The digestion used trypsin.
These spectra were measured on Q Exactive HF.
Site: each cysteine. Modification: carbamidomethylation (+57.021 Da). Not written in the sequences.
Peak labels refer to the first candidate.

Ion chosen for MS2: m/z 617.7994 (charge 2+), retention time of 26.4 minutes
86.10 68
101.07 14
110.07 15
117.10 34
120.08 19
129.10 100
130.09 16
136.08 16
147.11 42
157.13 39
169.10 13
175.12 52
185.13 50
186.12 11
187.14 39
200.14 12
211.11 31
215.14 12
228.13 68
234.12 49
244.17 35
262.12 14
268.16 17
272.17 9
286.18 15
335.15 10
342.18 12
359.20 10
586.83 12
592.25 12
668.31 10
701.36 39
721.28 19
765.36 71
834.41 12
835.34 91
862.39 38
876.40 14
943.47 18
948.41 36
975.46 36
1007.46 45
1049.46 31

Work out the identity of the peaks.
imm. Q (101.07), y1-H2O (129.10), y1-NH3 (130.09), y1 (147.11), a2 (200.14), b2-NH3 (211.11), b2 (228.13), b3 (342.18), y5 (668.31), y6-CH4SO (701.36), y6 (765.36), y7-NH3 (876.40), y8 (1007.46)

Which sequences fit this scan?
* VQNQPWTM[Oxidation]SK [99%]

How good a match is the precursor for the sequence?
theoretical_mz=617.7979; error=+2.5 ppm.

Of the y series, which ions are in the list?
y1, y5, y6 and y8.